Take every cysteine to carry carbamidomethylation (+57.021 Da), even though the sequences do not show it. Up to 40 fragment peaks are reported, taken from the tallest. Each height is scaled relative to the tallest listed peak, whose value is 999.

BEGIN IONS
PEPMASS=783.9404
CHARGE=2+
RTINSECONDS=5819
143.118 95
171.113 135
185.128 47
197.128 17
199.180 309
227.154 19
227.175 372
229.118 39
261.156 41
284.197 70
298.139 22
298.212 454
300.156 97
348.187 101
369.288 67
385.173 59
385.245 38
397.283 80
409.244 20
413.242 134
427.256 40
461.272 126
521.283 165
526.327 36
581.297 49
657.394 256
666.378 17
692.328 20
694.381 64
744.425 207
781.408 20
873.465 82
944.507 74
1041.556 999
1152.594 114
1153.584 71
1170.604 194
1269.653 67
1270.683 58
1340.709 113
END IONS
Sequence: IIAVEPAESPVLSGGK [99%]
Molecular formula: C70H119N17O23
Calculated mass: 1565.8665 Da
Precursor mass error: -0.1 ppm
Matched intensity: 93%
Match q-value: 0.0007
Organism: Bdellovibrio bacteriovorus
Precursor neutral mass: 1565.866 Da
Order not fixed by the main ion series: P10-V11, G14-K16
Fragment ions: y(3) 261.16, y(4) 348.19, y(5) 461.27, y(7) 657.39, y(8) 744.43, y(9) 873.47, y(10) 944.51, y(11) 1041.56, y(11)^2 521.28, y(12) 1170.60, y(14) 1340.71, b(2) 227.18, b(3) 298.21, b(4) 397.28, b(5) 526.33, y(12)-H2O 1152.59, y(12)-NH3 1153.58, a(2) 199.18, a(4) 369.29, internal AV-CO 143.12, internal AV 171.11, internal IA 185.13, internal PV 197.13, internal VE 229.12, internal IAV 284.20, internal EPA 298.14, internal AVE 300.16, internal PAES 385.17, internal IAVE 413.24, internal PAESPV 581.30

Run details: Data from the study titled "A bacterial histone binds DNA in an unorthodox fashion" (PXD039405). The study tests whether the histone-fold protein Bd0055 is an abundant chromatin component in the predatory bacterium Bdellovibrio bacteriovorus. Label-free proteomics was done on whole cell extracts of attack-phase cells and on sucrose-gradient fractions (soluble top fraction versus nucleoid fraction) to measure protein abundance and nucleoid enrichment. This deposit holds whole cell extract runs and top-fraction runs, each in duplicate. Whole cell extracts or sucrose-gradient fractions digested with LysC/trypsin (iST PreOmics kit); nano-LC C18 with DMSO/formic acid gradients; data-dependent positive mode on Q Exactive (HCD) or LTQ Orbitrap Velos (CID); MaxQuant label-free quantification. Sample conditions: organism: Bdellovibrio bacteriovorus; material: cells; extract: whole cell extract; method: Q Exactive, HCD, 120 min gradient. Protein cleavage by trypsin. The fragments were produced by HCD.